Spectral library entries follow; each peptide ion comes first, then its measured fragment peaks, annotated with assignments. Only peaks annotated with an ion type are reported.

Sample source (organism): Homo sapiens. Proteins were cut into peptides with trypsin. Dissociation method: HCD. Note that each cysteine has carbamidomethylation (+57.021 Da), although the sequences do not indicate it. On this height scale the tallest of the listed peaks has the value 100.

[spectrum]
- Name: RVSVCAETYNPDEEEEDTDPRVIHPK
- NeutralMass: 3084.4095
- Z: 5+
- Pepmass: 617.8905
- 102.055 23 [imm. E]
- 129.102 7 [y1-H2O]
- 133.043 19 [imm. C(cam)]
- 136.076 29 [imm. Y]
- 201.087 9 [internal AE]
- 213.087 21 [internal PD]
- 226.155 6 [y2-H2O]
- 237.123 13 [internal TY-CO]
- 241.082 9 [internal EE-H2O]
- 244.165 34 [y2]
- 245.077 5 [internal DE]
- 259.092 7 [internal EE]
- 265.118 8 [internal TY]
- 278.113 11 [internal YN]
- 301.658 7 [b5²⁺]
- 342.129 15 [internal PDE]
- 343.208 9 [b3]
- 379.162 5 [internal TYN]
- 414.282 10 [a4]
- 423.769 100 [y7²⁺]
- 442.277 44 [b4]
- 452.222 6 [b8²⁺]
- 471.171 8 [internal PDEE]
- 531.807 7 [y9²⁺]
- 581.769 14 [b10-H2O²⁺]
- 589.320 18 [y10²⁺]
- 602.308 25 [b5]
- 635.966 11 [y16³⁺]
- 645.346 9 [a6]
- 653.841 28 [y11²⁺]
- 673.344 25 [b6]
- 718.359 28 [y12²⁺]
- 773.879 5 [y13-H2O²⁺]
- 774.386 7 [y13-H2O²⁺+i]
- 782.883 19 [y13²⁺]
- 802.388 20 [b7]
- 838.399 6 [y14-H2O²⁺]
- 846.531 25 [y7]
- 847.401 16 [y14²⁺]
- 885.425 7 [b8-H2O]
- 903.435 13 [b8]
- 904.920 7 [y15²⁺]
- 944.441 6 [y16-H2O²⁺]
- 953.444 28 [y16²⁺]
- 1010.468 8 [y17²⁺]
- 1162.531 6 [b10-H2O]
- 1180.542 12 [b10]
Confidence: very high

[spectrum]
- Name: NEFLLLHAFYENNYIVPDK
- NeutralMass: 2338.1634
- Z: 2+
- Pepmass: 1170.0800
- 120.081 33 [imm. F]
- 129.102 31 [y1-H2O]
- 130.086 17 [y1-NH3]
- 136.076 31 [imm. Y]
- 147.112 32 [y1]
- 169.133 6 [internal VP-CO]
- 185.092 6 [internal PD-CO]
- 197.128 18 [internal VP]
- 199.180 6 [internal LL-CO]
- 213.087 8 [internal PD]
- 216.099 8 [a2]
- 227.175 8 [internal LL]
- 244.093 15 [b2]
- 251.149 7 [internal LH]
- 261.158 7 [internal FL]
- 262.140 18 [y2]
- 359.192 100 [y3]
- 391.159 29 [b3]
- 458.259 28 [y4]
- 504.245 19 [b4]
- 617.329 8 [b5]
- 867.460 16 [b7]
- 884.916 9 [b14²⁺]
- 885.424 16 [b14²⁺+i]
- 938.508 8 [b8]
- 1085.562 6 [b9]
- 1161.072 7 [precursor-H2O²⁺]
- 1248.631 17 [b10]
- 1401.683 8 [y11]
- 1472.704 15 [y12]
- 1609.750 15 [y13]
- 1980.995 14 [b16]
Confidence: very high

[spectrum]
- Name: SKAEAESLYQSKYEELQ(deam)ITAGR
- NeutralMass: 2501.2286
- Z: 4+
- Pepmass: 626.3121
- 136.075 33 [imm. Y]
- 158.092 7 [y1-NH3]
- 173.092 6 [internal TA]
- 175.119 14 [y1]
- 187.144 6 [internal IT-CO]
- 197.128 7 [internal IT-H2O]
- 201.087 6 [internal AE]
- 215.113 8 [y2-NH3]
- 215.138 13 [internal IT]
- 216.134 14 [b2]
- 232.140 15 [y2]
- 243.133 7 [internal EL]
- 286.150 5 [y3-NH3]
- 292.128 9 [internal YQ]
- 293.110 5 [internal YE]
- 303.177 34 [y3]
- 404.224 100 [y4]
- 416.213 5 [b4]
- 422.155 5 [internal YEE]
- 487.250 5 [b5]
- 517.308 74 [y5]
- 616.292 10 [b6]
- 628.341 10 [y6-H2O]
- 646.350 41 [y6]
- 685.312 8 [b7-H2O]
- 703.324 13 [b7]
- 753.381 7 [y13-H2O²⁺]
- 753.877 7 [y13-NH3²⁺]
- 759.437 8 [y7]
- 798.396 7 [b8-H2O]
- 799.375 5 [b8-NH3]
- 807.883 5 [b14²⁺]
- 808.384 6 [b14²⁺+i]
- 816.407 23 [b8]
- 872.402 13 [b15²⁺]
- 979.469 11 [b9]
- 1017.521 6 [y9]
- 1107.527 7 [b10]
- 1180.583 8 [y10]
Confidence: very high

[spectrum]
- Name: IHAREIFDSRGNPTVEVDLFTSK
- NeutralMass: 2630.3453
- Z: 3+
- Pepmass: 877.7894
- 147.113 17 [y1]
- 216.133 7 [y2-H2O]
- 234.144 31 [y2]
- 251.149 6 [b2]
- 335.192 31 [y3]
- 482.261 12 [y4]
- 595.345 28 [y5]
- 613.327 6 [b10²⁺]
- 698.855 7 [b12²⁺]
- 699.357 8 [b12²⁺+i]
- 789.393 6 [b14-NH3²⁺]
- 816.416 5 [y15-H2O²⁺]
- 816.913 6 [y15-NH3²⁺]
- 825.424 100 [y15²⁺]
- 847.442 16 [b15²⁺]
- 871.784 25 [precursor-H2O³⁺]
- 872.118 50 [precursor-NH3³⁺]
- 911.960 28 [b16²⁺]
- 961.504 9 [b17²⁺]
- 982.509 94 [b8]
- 1019.011 100 [b18²⁺]
- 1075.553 34 [b19²⁺]
- 1149.085 32 [b20²⁺]
- 1190.607 11 [b21-H2O²⁺]
- 1191.105 20 [y21²⁺]
- 1199.617 14 [b21²⁺]
- 1234.120 6 [b22-H2O²⁺]
- 1243.118 6 [b22²⁺]
Confidence: very high